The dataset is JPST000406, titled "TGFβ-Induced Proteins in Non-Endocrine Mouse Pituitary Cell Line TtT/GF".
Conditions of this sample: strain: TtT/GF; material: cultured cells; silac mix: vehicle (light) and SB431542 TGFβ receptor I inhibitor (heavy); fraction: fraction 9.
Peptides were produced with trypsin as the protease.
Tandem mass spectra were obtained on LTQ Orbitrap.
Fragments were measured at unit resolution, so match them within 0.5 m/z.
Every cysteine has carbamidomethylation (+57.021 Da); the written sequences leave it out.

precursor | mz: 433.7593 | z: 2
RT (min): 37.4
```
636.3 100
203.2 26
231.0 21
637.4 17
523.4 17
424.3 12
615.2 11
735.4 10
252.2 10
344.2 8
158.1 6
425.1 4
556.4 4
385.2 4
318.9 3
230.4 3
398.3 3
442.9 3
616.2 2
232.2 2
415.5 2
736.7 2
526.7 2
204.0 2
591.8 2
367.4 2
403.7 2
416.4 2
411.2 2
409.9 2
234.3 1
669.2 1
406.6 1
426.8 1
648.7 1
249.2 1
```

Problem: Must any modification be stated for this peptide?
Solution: Yes. To report: a heavy SILAC label on K8.

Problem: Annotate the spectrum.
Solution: y(2) +VK[Label:13C(6)] = 252.2 | y(4) +GD = 424.3 | y(5) +V = 523.4 | y(6) +L = 636.3 | y(6)++ = 318.9 | y(7) +V = 735.4 | b(2) +MV = 231.0 | b(3) +L = 344.2 | b(6) +VGD = 615.2 | a(2) = 203.2 | b(6) 13C = 616.2 | y(6) 13C = 637.4

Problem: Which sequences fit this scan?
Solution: MVLVGDVK[Label:13C(6)] [0.99]

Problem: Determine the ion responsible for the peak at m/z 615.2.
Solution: The ion b(6) gives the peak at m/z 615.2; it corresponds to the first 6 residues (MVLVGD), charge 1+.

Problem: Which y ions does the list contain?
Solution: y2, y4, y5, y6 and y7.